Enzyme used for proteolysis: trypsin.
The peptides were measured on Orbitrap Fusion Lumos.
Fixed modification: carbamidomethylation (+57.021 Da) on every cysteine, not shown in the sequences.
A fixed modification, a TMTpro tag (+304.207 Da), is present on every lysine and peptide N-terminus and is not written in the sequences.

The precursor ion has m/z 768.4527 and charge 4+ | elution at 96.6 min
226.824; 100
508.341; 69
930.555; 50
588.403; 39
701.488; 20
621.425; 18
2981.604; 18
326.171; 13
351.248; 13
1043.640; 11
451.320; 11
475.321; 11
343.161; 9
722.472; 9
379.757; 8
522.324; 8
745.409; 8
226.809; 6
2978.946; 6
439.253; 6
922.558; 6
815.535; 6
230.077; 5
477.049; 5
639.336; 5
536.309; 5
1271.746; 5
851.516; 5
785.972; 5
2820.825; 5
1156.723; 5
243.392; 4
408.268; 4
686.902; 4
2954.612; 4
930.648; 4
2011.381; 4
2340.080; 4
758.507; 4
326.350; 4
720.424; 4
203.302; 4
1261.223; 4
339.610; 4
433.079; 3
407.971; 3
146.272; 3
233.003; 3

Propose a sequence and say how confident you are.
1. AVLLGGDILDTQPLPVELAETLGK (confidence 99%)

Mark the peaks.
  230.077 GGD internal
  326.171 PVE internal
  343.161 LGGD internal
  439.253 LPVE internal
  451.320 y1+
  475.321 b2+
  508.341 y2+
  536.309 PLPVE internal
  588.403 b3+
  621.425 y3+
  639.336 PVELAE internal
  701.488 b4+
  722.472 y4+
  758.507 b5+
  785.972 y12++
  815.535 b6+
  851.516 y5+
  922.558 y6+
  930.555 b7+
  1043.640 b8+
  1156.723 b9+
  1271.746 b10+

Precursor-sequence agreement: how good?
Calculated m/z 768.4528 implies an error of -0.2 ppm.

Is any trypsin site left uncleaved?
None were missed.

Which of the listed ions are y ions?
y1, y2, y3, y4, y5, y6 and y12.